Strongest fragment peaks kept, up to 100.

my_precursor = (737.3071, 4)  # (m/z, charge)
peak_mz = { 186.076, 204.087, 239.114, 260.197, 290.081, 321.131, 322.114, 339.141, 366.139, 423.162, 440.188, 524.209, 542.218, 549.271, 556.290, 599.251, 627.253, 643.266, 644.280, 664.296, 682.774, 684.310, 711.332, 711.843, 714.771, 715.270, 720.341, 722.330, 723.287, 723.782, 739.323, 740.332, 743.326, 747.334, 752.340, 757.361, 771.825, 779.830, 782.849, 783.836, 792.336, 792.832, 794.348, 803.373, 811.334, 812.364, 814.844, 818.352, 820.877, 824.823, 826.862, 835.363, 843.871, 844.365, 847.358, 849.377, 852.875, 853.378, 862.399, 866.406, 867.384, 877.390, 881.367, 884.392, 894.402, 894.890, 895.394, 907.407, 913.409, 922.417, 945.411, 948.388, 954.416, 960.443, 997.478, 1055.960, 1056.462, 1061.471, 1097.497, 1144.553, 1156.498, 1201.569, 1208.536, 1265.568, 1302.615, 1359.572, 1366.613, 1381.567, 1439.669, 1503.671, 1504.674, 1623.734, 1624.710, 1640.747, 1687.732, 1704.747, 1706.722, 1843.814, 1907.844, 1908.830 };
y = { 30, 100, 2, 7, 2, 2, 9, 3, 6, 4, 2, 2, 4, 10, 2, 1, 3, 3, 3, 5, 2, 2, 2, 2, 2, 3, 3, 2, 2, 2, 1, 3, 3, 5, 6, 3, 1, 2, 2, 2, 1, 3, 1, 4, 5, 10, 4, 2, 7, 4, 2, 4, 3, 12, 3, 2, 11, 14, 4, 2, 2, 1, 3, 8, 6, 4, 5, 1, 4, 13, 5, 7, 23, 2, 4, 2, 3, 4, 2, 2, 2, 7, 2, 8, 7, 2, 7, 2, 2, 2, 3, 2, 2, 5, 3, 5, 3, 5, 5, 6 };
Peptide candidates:
- SNHTGFLHM[+15.9949]DC[+57.0215]EIK, glycosylated (about 1241 Da of glycan, composition uncertain) (90%)
Precursor neutral mass: 2945.199 Da
Identified fragments: oxonium HexNAc-H2O 186.076, oxonium HexNAc 204.087, HT internal 239.114, y2 260.197, C[+57.0215]E internal 290.081, b3-18 321.131, b3-17 322.114, b3 339.141, oxonium HexHexNAc 366.139, b4-17 423.162, b4 440.188, y4 549.271, b6-17 627.253, b6 644.280, y5 664.296, b12-17(2+) 714.771, b12-17(2+) 13C 715.270, y12-64(2+) 720.341, b12(2+) 723.287, b7-17 740.332, y12-18(2+) 743.326, y6-64 747.334, y12(2+) 752.340, b7 757.361, b13(2+) 779.830, y6 811.334, Y0(2+) 852.875, Y0(2+) 13C 853.378, b8-17 877.390, y7-64 884.392, y7 948.388, Y1(2+) 954.416, y8-64 997.478, Y2(2+) 1055.960, Y2(2+) 13C 1056.462, y8 1061.471, y9-64 1144.553, b10 1156.498, y10-64 1201.569, y9 1208.536, y10 1265.568, y11-64 1302.615, y11 1366.613, b12-64 1381.567, y12-64 1439.669, y12 1503.671, y12 13C 1504.674, Y0 1704.747, Y1 1907.844

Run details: Taxon: Homo sapiens. Experimental condition: material: cells (anti-HA immunoprecipitate); genotype: HA-iRhom2 wild type; treatment: KRAS G12V expression; medium: DMEM high glucose with 10% FBS; extract: anti-HA pull-down, on-bead tryptic digest. The digestion used trypsin. Acquisition: HCD on Q Exactive.